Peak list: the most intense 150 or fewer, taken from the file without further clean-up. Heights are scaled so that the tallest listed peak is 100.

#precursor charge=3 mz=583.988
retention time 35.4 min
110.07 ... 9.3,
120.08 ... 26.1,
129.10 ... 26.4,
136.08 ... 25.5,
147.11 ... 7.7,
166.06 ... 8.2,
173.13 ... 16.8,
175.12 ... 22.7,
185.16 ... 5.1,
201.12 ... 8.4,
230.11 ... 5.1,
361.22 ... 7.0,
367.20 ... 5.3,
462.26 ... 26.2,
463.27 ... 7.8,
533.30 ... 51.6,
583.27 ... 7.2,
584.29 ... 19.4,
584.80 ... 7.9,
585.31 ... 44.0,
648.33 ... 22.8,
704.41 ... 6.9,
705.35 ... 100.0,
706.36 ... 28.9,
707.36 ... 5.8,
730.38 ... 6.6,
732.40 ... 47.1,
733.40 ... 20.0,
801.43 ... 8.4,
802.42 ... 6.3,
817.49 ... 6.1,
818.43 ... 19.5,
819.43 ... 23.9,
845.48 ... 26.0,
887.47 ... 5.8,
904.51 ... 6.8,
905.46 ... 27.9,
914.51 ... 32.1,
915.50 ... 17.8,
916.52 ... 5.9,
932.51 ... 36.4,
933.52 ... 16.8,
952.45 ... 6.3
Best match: IADRLYISLGDATVSR 99%
Modifications: none
Explained intensity: 68%
Bond coverage: 9 of 15
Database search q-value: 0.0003
Protein: Ribose-phosphate pyrophosphokinase (prs, Q9KQ22)
Protein's organism: Vibrio cholerae
Observed mass: 1748.942 Da
Peak identities:
ion	m/z
Imm-Y	136.08
IS-CO internal	173.13
y(1)	175.12
IS internal	201.12
y(3)	361.22
y(4)	462.26
y(4) isotope	463.27
y(5)	533.30
y(6)	648.33
a(6)	704.41
y(7)	705.35
y(7) isotope	706.36
y(7) 2nd isotope	707.36
b(6)	732.40
a(7)	817.49
y(8)	818.43
b(7)	845.48
y(9)	905.46
b(8)-H2O	914.51
b(8)-H2O isotope	915.50
b(8)	932.51
b(8) isotope	933.52

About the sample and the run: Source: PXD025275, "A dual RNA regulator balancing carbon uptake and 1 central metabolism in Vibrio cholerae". The analysed material came from Vibrio cholerae O1 biovar El Tor str. N16961. Recorded for this sample: material: cell lysate immunoprecipitate; genotype: wild type with empty vector control; treatment: anti-FLAG pull-down; medium: LB; time: mid-log phase. Proteins were cut into peptides with trypsin. Instrument: Q Exactive Plus; fragmentation: HCD.